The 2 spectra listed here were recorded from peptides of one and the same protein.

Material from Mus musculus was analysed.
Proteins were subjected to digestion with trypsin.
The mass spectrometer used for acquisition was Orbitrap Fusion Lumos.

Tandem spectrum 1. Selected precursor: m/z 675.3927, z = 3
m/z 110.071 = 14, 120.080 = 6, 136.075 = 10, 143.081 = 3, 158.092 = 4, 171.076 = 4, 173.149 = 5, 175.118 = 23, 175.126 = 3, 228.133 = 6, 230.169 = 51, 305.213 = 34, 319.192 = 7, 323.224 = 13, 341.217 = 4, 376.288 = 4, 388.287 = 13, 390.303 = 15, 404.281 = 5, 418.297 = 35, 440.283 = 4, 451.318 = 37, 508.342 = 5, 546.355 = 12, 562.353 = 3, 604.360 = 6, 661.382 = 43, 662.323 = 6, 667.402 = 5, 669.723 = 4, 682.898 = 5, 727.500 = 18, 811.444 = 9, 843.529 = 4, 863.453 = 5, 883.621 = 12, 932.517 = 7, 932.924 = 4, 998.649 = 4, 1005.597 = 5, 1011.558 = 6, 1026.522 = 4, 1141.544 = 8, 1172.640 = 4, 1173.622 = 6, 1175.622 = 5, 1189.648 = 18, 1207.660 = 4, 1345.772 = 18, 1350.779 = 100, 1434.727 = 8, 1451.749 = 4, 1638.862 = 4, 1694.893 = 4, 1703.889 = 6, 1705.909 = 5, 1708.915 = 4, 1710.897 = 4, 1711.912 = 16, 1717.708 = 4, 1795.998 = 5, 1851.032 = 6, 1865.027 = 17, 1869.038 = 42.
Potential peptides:
#1 [TMTpro]-IQDW[Oxidation]YDK[TMTpro]K[TMTpro]: 90%
Interpreted peaks: 136.075 Imm-Y | 305.213 intact tag | 390.303 a1 | 418.297 b1 | 451.318 y1 | 546.355 b2 | 661.382 b3 | 863.453 b4 | 883.621 y2 | 998.649 y3 | 1026.522 b5 | 1141.544 b6 | 1345.772 y5-H2O

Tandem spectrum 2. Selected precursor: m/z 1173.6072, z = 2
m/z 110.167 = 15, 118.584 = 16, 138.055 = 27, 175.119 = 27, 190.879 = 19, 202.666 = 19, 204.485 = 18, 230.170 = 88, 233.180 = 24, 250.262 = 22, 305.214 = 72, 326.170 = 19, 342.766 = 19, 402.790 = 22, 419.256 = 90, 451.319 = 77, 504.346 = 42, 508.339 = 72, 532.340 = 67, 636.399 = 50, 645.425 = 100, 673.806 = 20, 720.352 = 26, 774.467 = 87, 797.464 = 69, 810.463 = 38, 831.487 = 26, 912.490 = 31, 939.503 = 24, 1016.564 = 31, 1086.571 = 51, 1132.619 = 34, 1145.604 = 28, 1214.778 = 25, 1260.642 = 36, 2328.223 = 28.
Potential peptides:
#1 [TMTpro]-NLLEGGQEDFESSGAGK[TMTpro]: 99%
Interpreted peaks: 305.214 intact tag | 419.256 b1 | 451.319 y1 | 504.346 a2 | 508.339 y2 | 532.340 b2 | 636.399 y4 | 645.425 b3 | 774.467 b4 | 810.463 y6 | 831.487 b5 | 939.503 y7 | 1016.564 b7 | 1086.571 y8 | 1145.604 b8 | 1260.642 b9

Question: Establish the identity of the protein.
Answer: Keratin, type I cytoskeletal 9 (KRT9, P35527, Homo sapiens).

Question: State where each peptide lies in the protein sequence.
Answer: IQDWYDKK (185-192), NLLEGGQEDFESSGAGK (456-472).

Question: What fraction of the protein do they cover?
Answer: Residues covered: 25; residues in the protein: 623; coverage: 4%.